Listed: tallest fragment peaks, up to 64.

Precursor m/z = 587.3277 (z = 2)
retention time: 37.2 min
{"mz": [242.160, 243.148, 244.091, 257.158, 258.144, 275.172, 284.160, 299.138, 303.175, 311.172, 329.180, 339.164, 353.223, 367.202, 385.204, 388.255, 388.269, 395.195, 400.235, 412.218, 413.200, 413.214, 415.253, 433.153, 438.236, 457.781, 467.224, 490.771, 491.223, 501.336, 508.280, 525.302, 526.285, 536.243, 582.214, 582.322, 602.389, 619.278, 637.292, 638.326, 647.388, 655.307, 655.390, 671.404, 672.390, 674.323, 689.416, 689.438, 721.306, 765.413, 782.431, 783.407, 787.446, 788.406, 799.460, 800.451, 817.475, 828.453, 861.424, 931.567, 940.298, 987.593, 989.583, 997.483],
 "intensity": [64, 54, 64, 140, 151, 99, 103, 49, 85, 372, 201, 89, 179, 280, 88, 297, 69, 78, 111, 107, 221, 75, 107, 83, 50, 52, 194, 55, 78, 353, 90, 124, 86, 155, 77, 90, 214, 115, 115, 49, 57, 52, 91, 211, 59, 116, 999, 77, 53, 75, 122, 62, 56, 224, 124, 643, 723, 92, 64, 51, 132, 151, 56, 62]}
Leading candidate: EGGLQSTILQK
Probability: 0.99
Chemical formula: C50H88N14O18 | Theoretical neutral mass: 1172.6401 Da | Mass error: +0.6 ppm | Intensity explained: 57% | Bonds covered: 8 of 10 | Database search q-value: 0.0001 | Observed mass: 1172.641 Da
Assignments:
| m/z | ion |
|---|---|
| 244.091 | b3 |
| 257.158 | y2-H2O |
| 258.144 | y2-NH3 |
| 275.172 | y2 |
| 311.172 | internal-LQS-H2O |
| 329.180 | internal-LQS |
| 339.164 | b4-H2O |
| 388.255 | y3 |
| 400.235 | y7-H2O²⁺ |
| 415.253 | internal-STIL |
| 467.224 | b5-H2O |
| 501.336 | y4 |
| 602.389 | y5 |
| 655.307 | b7-H2O |
| 671.404 | y6-H2O |
| 672.390 | y6-NH3 |
| 689.416 | y6 |
| 799.460 | y7-H2O |
| 800.451 | y7-NH3 |
| 817.475 | y7 |
| 987.593 | y9 |

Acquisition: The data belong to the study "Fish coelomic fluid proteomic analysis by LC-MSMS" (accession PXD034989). The proteins underwent trypsin digestion. The instrument was timsTOF Pro.